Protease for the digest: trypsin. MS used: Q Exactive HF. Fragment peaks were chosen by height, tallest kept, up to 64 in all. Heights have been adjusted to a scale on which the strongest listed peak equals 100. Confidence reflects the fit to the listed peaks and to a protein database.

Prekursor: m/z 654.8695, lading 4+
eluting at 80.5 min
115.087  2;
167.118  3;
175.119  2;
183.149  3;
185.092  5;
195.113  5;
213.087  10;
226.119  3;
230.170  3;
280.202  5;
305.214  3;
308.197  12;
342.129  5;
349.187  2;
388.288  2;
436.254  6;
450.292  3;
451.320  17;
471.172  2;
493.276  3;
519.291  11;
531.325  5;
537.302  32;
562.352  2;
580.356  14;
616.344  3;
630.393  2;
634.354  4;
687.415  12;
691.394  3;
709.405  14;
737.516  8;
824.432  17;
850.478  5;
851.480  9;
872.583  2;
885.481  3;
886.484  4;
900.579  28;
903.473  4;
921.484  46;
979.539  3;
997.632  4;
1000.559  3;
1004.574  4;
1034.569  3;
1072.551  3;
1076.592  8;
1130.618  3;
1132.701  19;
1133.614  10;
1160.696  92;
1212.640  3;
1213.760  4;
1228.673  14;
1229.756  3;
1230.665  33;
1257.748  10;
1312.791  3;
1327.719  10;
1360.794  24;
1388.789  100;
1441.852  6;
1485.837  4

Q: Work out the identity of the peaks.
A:
y(1)	451.320
y(3)	709.405
y(4)	824.432
y(5)	921.484
y(6)	1034.569
y(8)	1228.673
b(1)	737.516
b(2)	900.579
b(3)	997.632
b(4)	1160.696
b(5)	1257.748
b(6)	1388.789
b(7)	1485.837
y(2)-H2O	562.352
y(3)-H2O	691.394
y(5)-H2O	903.473
a(2)	872.583
a(4)	1132.701
a(5)	1229.756
a(6)	1360.794
internal-PP-CO	167.118
internal-PD-CO	185.092
internal-PP	195.113
internal-PD	213.087
internal-PPL	308.197
internal-PDE	342.129
internal-PDEE	471.172
tag ion	305.214

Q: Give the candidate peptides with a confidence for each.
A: (tmtpro)-K(tmtpro)YPYPMPPLPDEEK(tmtpro)
Assignment confidence: 99%

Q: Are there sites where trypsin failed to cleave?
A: The enzyme failed to cut after K1, giving a count of 1.